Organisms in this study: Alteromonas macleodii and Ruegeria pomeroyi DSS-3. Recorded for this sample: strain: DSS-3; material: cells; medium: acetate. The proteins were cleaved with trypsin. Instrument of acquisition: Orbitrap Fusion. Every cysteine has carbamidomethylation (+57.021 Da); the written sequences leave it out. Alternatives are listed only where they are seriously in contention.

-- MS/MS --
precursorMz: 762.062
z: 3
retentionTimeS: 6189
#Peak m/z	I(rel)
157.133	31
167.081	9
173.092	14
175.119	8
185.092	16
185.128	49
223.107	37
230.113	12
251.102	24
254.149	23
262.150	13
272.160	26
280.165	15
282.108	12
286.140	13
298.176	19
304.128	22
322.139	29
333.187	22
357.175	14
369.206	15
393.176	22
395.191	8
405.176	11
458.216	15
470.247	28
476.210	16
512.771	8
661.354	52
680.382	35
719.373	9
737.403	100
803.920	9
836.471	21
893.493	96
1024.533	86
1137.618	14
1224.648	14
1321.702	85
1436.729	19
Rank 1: IASYATAGLDPSIMGVGPIHASR
ID confidence: confident
Other candidates: n/a
PTMs: none; Chemical formula: C100H162N28O31S; Intensity explained: 93%; Organism: Ruegeria pomeroyi; Order taken from the database: I1-A2, Y4-A7, G8-L9, P18-I19
Peak annotations: 737.403 is y7; 893.493 is y9; 1024.533 is y10; 1321.702 is y13; 661.354 is y13++; 185.128 is b2; 223.107 is internal SY-CO; 680.382 is y6; 157.133 is a2; 322.139 is internal ASY; 470.247 is y4; 272.160 is b3; 251.102 is internal SY; 254.149 is b3-H2O; 393.176 is internal ASYA; 333.187 is y3; 304.128 is internal ASY-H2O; 836.471 is y8; 298.176 is internal PSI; 1436.729 is y14; 185.092 is internal PS; 369.206 is y7++; 280.165 is internal PSI-H2O; 357.175 is internal AGLD; 1137.618 is y11; 1224.648 is y12; 173.092 is internal AT; 286.140 is internal GLD; 262.150 is y2; 230.113 is internal TAG; 167.081 is internal PS-H2O; 803.920 is y16++; 512.771 is y10++; 175.119 is y1